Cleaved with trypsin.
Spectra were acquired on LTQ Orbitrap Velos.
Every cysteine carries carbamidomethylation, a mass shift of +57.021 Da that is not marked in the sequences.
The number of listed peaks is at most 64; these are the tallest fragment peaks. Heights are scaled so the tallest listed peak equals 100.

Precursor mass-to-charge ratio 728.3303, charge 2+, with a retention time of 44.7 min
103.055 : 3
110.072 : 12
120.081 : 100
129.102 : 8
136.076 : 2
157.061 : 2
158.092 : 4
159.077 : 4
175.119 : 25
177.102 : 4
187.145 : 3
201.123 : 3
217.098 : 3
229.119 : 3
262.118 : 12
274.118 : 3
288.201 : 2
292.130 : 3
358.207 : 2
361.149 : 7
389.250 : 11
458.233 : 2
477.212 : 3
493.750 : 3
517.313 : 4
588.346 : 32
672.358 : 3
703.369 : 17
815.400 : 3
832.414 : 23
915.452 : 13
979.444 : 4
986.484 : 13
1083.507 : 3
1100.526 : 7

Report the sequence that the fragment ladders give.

A precursor at m/z 728.3303 with charge 2+ means a neutral mass of 1454.646 Da.

Starting from water plus a proton (19.018), the y series reads from the C-terminus:
y1 175.119: +156.101 = R
y2 288.201: +113.082 = L/I
y3 389.250: +101.049 = T
y4 517.313: +128.063 = Q
y5 588.346: +71.033 = A
y6 703.369: +115.023 = D
y7 832.414: +129.045 = E
y8 979.444: +147.030 = M(+15.99)
Step from the last y ion to MH+: 476.21 = an unresolved gap

b series, reading in from the N-terminus, initial value a proton (1.007):
b(n) 292.130: +291.123 = a mass that would fit Q + Y
b(n) 477.212: +185.082 = a mass that would fit A + N, or G + Q

These steps get as far as [291.123 Da][185.082 Da]M(+15.99)EDAQTLR, leaving the gaps open. Mass does not tell L from I, so L stands for either.

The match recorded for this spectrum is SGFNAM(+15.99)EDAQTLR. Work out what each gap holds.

- SGF: calculated 291.122, observed 291.123
- NA: calculated 185.080, observed 185.082
The whole peptide comes to 1454.646 Da, against 1454.646 measured.

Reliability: 0.99
Ions assigned: 120.08 is imm F; 158.09 is y1-NH3; 175.12 is y1; 262.12 is internal-FN; 274.12 is b3-H2O; 288.20 is y2; 292.13 is b3; 389.25 is y3; 477.21 is b5; 517.31 is y4; 588.35 is y5; 703.37 is y6; 815.40 is y7-NH3; 832.41 is y7; 915.45 is y8-CH4SO; 979.44 is y8; 986.48 is y9-CH4SO; 1100.53 is y10-CH4SO